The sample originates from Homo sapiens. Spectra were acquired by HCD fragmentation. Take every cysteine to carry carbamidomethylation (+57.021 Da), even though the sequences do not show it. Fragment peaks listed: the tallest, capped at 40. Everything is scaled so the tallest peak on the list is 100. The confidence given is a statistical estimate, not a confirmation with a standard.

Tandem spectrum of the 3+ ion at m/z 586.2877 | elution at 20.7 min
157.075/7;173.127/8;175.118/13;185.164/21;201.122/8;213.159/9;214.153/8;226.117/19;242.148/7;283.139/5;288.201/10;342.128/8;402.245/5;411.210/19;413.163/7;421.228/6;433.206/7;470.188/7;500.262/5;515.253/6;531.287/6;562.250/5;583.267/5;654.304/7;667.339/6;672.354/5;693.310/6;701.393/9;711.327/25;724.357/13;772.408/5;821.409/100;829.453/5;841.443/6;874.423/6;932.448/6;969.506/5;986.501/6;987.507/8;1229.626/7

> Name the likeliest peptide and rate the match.
#1 [+42.0106]-KAPEDAGPQPGSYEIR 99%

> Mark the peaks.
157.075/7 [?];173.127/8 [?];175.118/13 [y1];185.164/21 [?];201.122/8 [?];213.159/9 [?];214.153/8 [a2];226.117/19 [internal-PQ];242.148/7 [b2];283.139/5 [internal-GPQ];288.201/10 [y2];342.128/8 [internal-PED];402.245/5 [?];411.210/19 [y7(2+)];413.163/7 [internal-APED];421.228/6 [?];433.206/7 [?];470.188/7 [internal-PEDAG];500.262/5 [?];515.253/6 [y9-NH3(2+)];531.287/6 [?];562.250/5 [?];583.267/5 [b5];654.304/7 [b6];667.339/6 [y5];672.354/5 [?];693.310/6 [b7-H2O];701.393/9 [?];711.327/25 [b7];724.357/13 [y6];772.408/5 [?];821.409/100 [y7];829.453/5 [?];841.443/6 [?];874.423/6 [?];932.448/6 [y8-NH3];969.506/5 [?];986.501/6 [?];987.507/8 [?];1229.626/7 [?]

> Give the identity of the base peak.
For m/z 821.409, the assignment is y7: the last 7 residues (PGSYEIR), charge 1+.

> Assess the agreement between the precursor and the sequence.
Referenced to the computed m/z of 586.2882, the error is -0.9 ppm.

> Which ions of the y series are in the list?
y1, y2, y5, y6 and y7.